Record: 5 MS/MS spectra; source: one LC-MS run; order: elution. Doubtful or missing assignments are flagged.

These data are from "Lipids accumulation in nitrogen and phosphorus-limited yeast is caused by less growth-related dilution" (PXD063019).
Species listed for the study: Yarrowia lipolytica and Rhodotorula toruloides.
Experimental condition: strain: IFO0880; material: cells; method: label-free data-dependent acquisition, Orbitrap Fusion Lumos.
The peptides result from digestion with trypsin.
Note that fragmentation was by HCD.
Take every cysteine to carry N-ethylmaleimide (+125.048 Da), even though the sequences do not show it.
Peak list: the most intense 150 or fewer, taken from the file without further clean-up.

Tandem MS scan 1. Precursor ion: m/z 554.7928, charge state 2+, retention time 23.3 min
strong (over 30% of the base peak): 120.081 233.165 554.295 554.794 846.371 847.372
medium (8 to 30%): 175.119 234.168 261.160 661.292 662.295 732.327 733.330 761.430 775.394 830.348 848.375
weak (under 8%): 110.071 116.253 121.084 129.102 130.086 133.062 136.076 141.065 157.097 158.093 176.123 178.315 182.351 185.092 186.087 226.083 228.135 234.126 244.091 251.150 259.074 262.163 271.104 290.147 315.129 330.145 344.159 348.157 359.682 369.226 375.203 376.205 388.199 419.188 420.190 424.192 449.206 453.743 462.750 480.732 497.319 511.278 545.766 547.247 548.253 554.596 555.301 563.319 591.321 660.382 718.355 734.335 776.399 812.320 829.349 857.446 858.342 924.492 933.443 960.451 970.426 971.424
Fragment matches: 175.119 y1 | 369.226 y3 | 497.319 y4 | 660.382 y5 | 761.430 y6 | 924.492 y7 | 462.750 y7^2+ | 511.278 y8^2+ | 185.092 b2 | 348.157 b3 | 449.206 b4 | 158.093 y1-NH3 | 453.743 y7-H2O^2+ | 330.145 b3-H2O | 157.097 a2 | 554.794 prec^2+ | 136.076 imm(Y) | 176.123 y1 isotope
Best candidate: SPYTYKPPR - 90%

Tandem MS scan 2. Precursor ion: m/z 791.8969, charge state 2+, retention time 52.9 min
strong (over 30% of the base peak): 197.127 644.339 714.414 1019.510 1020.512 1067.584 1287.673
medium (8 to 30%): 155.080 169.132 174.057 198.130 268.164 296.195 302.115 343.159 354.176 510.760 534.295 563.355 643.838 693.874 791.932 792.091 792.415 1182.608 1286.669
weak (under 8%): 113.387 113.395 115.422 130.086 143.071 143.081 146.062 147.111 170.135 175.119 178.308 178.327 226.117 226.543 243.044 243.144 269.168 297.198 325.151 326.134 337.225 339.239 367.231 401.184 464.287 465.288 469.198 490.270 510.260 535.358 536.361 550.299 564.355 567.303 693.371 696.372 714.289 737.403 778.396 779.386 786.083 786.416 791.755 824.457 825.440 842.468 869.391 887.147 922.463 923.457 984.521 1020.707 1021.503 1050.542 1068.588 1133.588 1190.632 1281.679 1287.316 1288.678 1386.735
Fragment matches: 147.111 y1 | 714.414 y6 | 842.468 y7 | 1067.584 y9 | 534.295 y9^2+ | 1182.608 y10 | 1281.679 y11 | 174.057 b1 | 302.115 b2 | 401.184 b3 | 869.391 b7 | 130.086 y1-NH3 | 824.457 y7-H2O | 825.440 y7-NH3 | 1050.542 y9-NH3 | 696.372 y12-H2O^2+ | 146.062 a1 | 343.159 QVD internal | 354.176 PQQ internal | 1068.588 y9 isotope
Best candidate: (+42.01)-MQVDPQQPQQTLK - 99%

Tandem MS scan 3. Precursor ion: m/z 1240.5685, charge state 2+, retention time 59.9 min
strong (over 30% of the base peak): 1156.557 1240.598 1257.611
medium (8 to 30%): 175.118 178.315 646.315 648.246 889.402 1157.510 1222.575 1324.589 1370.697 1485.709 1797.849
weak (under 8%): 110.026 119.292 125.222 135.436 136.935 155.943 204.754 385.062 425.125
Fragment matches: 175.118 y1 | 646.315 y6 | 889.402 y8 | 1156.557 y11 | 1257.611 y12 | 1370.697 y13 | 1485.709 y14 | 1797.849 y17 | 1324.589 b12
Best candidate: GSFYNNPSQDITPGLNEGDEAVR - 90%

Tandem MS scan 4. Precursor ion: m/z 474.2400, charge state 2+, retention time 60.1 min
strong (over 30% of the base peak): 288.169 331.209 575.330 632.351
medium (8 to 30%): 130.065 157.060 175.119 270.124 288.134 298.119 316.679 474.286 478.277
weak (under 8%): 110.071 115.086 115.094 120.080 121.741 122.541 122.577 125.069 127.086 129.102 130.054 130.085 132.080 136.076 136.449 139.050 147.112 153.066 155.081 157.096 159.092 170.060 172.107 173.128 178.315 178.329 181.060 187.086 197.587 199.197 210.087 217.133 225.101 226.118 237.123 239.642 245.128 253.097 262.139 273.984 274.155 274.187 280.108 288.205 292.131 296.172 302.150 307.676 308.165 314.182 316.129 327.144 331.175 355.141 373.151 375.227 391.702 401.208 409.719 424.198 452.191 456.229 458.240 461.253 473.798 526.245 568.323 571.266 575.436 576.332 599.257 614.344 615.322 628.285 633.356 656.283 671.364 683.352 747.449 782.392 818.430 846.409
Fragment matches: 175.119 y1 | 274.187 y2 | 331.209 y3 | 478.277 y4 | 239.642 y4^2+ | 575.330 y5 | 288.169 y5^2+ | 632.351 y6 | 316.679 y6^2+ | 818.430 y7 | 409.719 y7^2+ | 316.129 b2 | 373.151 b3 | 314.182 y3-NH3 | 461.253 y4-NH3 | 615.322 y6-NH3 | 308.165 y6-NH3^2+ | 401.208 y7-NH3^2+ | 298.119 b2-H2O | 355.141 b3-H2O | 452.191 b4-H2O | 599.257 b5-H2O | 656.283 b6-H2O | 288.134 a2 | 127.086 GP-CO internal | 129.102 GV-CO internal | 155.081 GP internal | 157.096 GV internal | 217.133 PF-CO internal | 245.128 PF internal | 302.150 GPF internal | 120.080 imm(F) | 159.092 imm(W) | 576.332 y5 isotope | 633.356 y6 isotope
Best candidate: EWGPFGVR - 99%

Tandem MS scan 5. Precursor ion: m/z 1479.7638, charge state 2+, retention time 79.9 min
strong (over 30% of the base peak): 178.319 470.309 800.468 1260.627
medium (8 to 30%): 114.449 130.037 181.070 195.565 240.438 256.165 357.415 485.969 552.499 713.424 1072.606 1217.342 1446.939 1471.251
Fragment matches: 470.309 y4 | 713.424 y7 | 800.468 y8 | 256.165 b3 | 1471.251 prec-NH3^2+
Best candidate: GVVIAGTGAGSLTDAGMTNVDATVSSGVPVVR - 60%